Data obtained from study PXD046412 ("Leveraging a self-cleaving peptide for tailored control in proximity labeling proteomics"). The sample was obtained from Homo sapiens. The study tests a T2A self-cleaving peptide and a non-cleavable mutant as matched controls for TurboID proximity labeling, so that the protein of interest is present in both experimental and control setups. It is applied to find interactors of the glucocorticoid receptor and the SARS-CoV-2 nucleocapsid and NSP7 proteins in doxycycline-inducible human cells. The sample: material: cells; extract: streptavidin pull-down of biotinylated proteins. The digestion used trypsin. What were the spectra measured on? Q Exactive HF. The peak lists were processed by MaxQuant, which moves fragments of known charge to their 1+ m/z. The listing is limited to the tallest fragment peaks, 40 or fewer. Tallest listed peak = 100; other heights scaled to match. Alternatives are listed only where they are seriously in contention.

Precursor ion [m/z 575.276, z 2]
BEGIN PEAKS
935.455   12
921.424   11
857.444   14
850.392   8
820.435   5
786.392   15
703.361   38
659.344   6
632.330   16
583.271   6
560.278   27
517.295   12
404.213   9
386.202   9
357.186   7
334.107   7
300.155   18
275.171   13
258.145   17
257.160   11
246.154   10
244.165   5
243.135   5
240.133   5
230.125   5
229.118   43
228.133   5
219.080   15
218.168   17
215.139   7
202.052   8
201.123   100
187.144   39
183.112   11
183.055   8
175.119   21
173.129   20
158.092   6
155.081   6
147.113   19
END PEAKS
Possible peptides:
1. DLAM(+15.99)ADLEQK	confident, 99%
Modified residues: oxidation on M4; Formula: C47H80N12O19S; Theoretical neutral mass: 1148.5383 Da; Explained intensity: 56%; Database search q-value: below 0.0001; Precursor neutral mass: 1148.537 Da
Assignments:
201.123,a2
229.118,b2
703.361,y6
147.113,y1
300.155,b3
258.145,y2-NH3
632.330,y5
219.080,internal AM(+15.99)
275.171,y2
517.295,y4
257.160,y2-H2O
404.213,y3
386.202,y3-H2O
850.392,y7
334.107,internal M(+15.99)AD
215.139,internal LE-CO
243.135,internal LE